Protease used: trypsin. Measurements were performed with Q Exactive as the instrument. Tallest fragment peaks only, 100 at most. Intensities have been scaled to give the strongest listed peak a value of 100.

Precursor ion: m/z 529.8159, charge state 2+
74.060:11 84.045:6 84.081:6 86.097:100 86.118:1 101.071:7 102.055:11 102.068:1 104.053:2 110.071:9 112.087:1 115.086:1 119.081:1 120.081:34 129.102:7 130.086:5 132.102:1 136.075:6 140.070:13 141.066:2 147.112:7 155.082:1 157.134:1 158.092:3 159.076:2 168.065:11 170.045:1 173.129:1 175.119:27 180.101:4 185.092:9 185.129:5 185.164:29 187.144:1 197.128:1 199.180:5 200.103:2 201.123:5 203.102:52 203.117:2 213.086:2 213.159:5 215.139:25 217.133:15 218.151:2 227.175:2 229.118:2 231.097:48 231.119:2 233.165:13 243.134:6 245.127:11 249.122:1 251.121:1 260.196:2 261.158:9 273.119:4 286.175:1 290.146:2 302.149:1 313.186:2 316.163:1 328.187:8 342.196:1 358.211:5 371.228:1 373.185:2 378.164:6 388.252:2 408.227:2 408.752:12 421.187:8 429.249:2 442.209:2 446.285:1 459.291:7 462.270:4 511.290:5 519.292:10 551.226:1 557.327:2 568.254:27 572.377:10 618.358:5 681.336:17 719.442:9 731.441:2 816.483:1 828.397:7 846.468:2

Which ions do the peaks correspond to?
- immonium E-H2O, 84.045
- immonium K-NH3, 84.081
- immonium L/I, 86.097
- immonium Q, 101.071
- immonium E, 102.055
- immonium F, 120.081
- y1-H2O, 129.102
- y1-NH3, 130.086
- y1, 147.112
- a2, 215.139
- b2, 243.134
- y2, 260.196
- int(LAQ), 313.186
- int(PFL), 358.211
- y3-NH3, 371.228
- y3, 388.252
- y7++, 408.752
- int(PFLA), 429.249
- y4, 459.291
- y5, 572.377
- y6, 719.442

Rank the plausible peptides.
{"LEPFLAQLK": "99%"}
Probably co-isolated: TEFLFMDR, 2+, precursor 529.75. Ions: y1 175.119, b2 231.097, y2 290.146, b3 378.164, y3 421.187, y4 568.254, y5 681.336